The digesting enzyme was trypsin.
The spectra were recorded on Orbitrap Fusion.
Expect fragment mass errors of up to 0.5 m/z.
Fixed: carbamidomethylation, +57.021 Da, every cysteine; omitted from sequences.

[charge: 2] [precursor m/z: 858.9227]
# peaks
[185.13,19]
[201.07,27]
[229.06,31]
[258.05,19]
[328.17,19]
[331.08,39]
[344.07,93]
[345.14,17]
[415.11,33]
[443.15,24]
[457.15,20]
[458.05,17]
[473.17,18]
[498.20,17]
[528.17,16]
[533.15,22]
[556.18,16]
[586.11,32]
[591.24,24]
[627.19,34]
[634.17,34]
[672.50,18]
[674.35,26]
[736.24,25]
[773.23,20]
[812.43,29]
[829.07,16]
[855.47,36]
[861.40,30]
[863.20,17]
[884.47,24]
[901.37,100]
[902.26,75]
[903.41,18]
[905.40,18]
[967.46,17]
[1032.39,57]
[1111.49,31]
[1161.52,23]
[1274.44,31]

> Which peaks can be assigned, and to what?
- y4, 533.15
- y5 +T, 634.17
- y8 +PGL, 901.37
- y9 +M, 1032.39
- y10 +E, 1161.52
- y11 +L, 1274.44
- b2 +VE, 229.06
- b3 +D, 344.07
- b4 +V, 443.15
- b5 +L, 556.18
- y2-NH3, 258.05
- a2, 201.07
- a4, 415.11
- a5, 528.17

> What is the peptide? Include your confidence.
VEDVLEMPGLTEEQK (confident, 99%)

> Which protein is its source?
Photosystem II extrinsic protein U (psbU, Q10VH7), residues 96 to 110.

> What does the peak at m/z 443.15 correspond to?
For m/z 443.15, the assignment is b4: the first 4 residues (VEDV), charge 1+.